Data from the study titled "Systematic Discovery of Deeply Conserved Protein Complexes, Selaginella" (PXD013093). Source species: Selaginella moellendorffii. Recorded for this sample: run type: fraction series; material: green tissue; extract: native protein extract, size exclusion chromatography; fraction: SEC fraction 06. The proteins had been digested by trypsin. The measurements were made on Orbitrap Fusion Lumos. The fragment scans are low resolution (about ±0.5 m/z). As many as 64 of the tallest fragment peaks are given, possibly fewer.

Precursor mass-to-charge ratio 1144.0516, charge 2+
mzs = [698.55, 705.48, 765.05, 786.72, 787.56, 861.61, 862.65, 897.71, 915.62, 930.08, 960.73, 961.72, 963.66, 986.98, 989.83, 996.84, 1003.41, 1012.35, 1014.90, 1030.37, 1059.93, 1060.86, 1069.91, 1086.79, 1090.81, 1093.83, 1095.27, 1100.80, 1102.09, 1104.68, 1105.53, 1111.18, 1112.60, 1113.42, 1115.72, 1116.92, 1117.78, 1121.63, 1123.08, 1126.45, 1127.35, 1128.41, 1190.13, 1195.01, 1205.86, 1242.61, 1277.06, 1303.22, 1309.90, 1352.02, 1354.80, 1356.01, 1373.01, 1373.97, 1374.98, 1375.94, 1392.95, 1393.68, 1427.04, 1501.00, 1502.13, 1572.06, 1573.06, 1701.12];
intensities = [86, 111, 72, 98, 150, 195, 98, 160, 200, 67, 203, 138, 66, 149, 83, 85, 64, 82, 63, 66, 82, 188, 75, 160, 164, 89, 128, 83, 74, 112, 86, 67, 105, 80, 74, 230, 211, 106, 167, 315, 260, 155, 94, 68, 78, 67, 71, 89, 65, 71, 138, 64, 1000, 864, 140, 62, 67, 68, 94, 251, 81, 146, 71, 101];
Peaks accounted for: b7-H2O 698.55, y7 705.48, y16(2+) 786.72, b8 787.56, y9 861.61, y9 iso1 862.65, b9 915.62, y19(2+) 930.08, y10 960.73, y10 iso1 961.72, y20(2+) 986.98, y22(2+) 1086.79, b13-H2O 1309.90, y14 1373.01, y14 iso1 1373.97, y15 1501.00, y15 iso1 1502.13, y16 1572.06, y16 iso1 1573.06, y17 1701.12
Likeliest peptide: DEALGTEAQPDTVVGVEEGATAK
ID confidence: very high
Modified residues: none
Molecular formula: C95H155N25O40
Calculated monoisotopic mass: 2286.0863 Da
Error: +1.0 ppm
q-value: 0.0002
Neutral mass: 2286.089 Da